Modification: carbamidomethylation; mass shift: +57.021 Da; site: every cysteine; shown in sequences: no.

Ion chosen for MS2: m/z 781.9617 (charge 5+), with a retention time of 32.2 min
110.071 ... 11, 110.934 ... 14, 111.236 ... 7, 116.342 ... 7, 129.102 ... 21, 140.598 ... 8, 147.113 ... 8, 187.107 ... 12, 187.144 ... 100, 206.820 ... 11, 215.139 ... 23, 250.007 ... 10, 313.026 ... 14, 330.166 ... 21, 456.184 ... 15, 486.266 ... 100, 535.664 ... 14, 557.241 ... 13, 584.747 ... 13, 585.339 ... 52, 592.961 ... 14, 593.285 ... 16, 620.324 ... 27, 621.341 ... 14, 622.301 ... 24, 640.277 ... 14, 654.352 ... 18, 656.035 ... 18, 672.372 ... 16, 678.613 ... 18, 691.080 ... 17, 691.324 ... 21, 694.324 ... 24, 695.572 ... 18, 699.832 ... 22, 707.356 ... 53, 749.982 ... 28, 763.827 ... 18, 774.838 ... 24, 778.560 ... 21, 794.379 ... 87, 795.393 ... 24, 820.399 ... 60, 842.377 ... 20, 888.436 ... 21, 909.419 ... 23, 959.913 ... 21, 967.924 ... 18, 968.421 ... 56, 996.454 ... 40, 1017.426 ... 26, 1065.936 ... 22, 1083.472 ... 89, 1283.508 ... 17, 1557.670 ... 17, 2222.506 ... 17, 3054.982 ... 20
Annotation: 187.144 [int TL-CO]; 486.266 [b(4)]; 1083.472 [y(11)]; 794.379 [y(8)]; 820.399 [b(14) 2+]; 707.356 [y(7)]; 585.339 [b(5)]; 996.454 [y(10)]; 620.324 [y(6)]; 215.139 [int TL]; 909.419 [y(9)]; 888.436 [b(8)]; 778.560 [p-NH3 5+]; 691.324 [y(14) 2+]; 330.166 [int TLD]; 129.102 [y(1)-H2O]; 842.377 [b(22) 3+]; 654.352 [b(6)-H2O]; 672.372 [b(6)]; 592.961 [b(15) 3+]; 187.107 [int VS]; 110.071 [imm(H)]; 147.113 [y(1)]
Proposed sequence: RTLDVSTDEEDKIHHSSESKDDQGLSSDSSSSLGEK
Reliability: fairly high, 90%
Chemical formula: C156H253N47O70
Precursor error: +1.0 ppm
Intensity explained: 58%
Protein match: Intron Large complex component GCFC2 (GCFC2, P16383)
Taxon: Homo sapiens
Order not fixed by the main ion series: R1-D4, T7-D8, E9-H14, S16-D22, Q23-L25, S31-E35

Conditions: Species: Homo sapiens. MS2 fragmentation method: HCD.